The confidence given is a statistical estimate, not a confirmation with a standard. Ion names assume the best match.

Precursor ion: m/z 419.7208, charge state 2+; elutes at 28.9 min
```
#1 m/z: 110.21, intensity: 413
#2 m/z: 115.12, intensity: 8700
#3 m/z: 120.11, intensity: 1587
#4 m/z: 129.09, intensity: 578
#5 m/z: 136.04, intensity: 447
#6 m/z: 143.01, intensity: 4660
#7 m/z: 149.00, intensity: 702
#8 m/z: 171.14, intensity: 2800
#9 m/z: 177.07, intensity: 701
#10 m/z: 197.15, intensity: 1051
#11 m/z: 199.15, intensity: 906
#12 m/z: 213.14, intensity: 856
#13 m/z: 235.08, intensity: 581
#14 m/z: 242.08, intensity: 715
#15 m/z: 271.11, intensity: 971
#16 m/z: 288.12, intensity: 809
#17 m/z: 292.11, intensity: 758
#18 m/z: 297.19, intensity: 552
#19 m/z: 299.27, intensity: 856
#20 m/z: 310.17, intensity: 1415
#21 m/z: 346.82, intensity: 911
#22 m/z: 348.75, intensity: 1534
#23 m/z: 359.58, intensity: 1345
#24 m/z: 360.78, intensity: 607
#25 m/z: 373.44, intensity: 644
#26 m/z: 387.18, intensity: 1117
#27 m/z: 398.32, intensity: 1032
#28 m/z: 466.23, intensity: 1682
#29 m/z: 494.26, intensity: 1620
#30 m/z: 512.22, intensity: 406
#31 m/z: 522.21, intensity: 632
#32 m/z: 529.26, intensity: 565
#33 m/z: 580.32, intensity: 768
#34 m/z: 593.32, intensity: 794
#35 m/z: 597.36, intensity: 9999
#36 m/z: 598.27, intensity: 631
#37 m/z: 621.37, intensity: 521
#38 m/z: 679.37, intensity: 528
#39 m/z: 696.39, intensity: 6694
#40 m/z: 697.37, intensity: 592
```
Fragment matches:
597.36 y5
115.12 a1
696.39 y6
143.01 b1
466.23 y4
348.75 y6²⁺
310.17 y3
213.14 y2
299.27 y5²⁺
580.32 y5-NH3
292.11 y3-H2O
242.08 b2
598.27 y5+i
697.37 y6+i
529.26 b4
679.37 y6-NH3
110.21 imm(H)
512.22 b4-NH3
Ranking: {"[+43.0058]-VVMRPHG": "very likely"}
PTMs: carbamylation on the N-terminus
Molecular formula: C35H59N13O9S
Calculated monoisotopic mass: 837.4279 Da
Precursor mass error: -1.1 ppm
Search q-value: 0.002
Order taken from the database: H6-G7

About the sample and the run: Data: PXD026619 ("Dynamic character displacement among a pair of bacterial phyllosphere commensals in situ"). The study covers Rhizobium sp. Leaf68 and Sphingomonas sp. Leaf257. Protein digestion was performed with trypsin. Acquisition details: instrument Orbitrap Fusion, fragmentation HCD. Expect fragment mass errors of up to 0.5 m/z.